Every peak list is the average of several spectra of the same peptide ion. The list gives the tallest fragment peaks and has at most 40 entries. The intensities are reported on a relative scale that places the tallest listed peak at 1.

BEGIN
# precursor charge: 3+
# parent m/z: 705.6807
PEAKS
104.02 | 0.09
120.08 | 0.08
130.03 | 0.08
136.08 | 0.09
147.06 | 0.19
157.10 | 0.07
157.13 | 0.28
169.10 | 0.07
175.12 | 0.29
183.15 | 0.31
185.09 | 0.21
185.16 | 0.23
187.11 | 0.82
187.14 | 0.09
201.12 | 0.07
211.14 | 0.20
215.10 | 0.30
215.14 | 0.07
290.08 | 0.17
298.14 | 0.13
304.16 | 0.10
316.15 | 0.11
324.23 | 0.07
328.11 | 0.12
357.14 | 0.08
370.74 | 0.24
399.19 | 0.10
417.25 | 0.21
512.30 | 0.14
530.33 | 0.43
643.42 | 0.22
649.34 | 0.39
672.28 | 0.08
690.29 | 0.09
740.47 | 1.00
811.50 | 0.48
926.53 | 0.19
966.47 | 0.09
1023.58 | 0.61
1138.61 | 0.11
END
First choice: DVTTGDTLC(pam)DPDAPIILER (prob. 0.99)
Elemental formula: C89H147N23O34S; Monoisotopic mass: 2114.0202 Da; Bond coverage: 13 of 18; Protein: Elongation factor G (fusA, P0A6M8); Residues: 390-408
What each peak is:
| m/z | ion |
|---|---|
| 169.10 | int(AP) |
| 175.12 | y1 |
| 183.15 | int(PI-CO) |
| 187.11 | a2 |
| 187.14 | int(TL-CO) |
| 201.12 | int(VT) |
| 211.14 | int(PI) |
| 215.10 | b2 |
| 215.14 | int(TL) |
| 290.08 | int(C(pam)D) |
| 298.14 | b3-H2O |
| 304.16 | y2 |
| 316.15 | b3 |
| 324.23 | int(PII) |
| 328.11 | int(DPD) |
| 370.74 | y6++ |
| 399.19 | b4-H2O |
| 417.25 | y3 |
| 512.30 | y9++ |
| 530.33 | y4 |
| 643.42 | y5 |
| 672.28 | b7-H2O |
| 690.29 | b7 |
| 740.47 | y6 |
| 811.50 | y7 |
| 926.53 | y8 |
| 1023.58 | y9 |
| 1138.61 | y10 |

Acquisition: Sample source (organism): Escherichia coli. These are HCD spectra.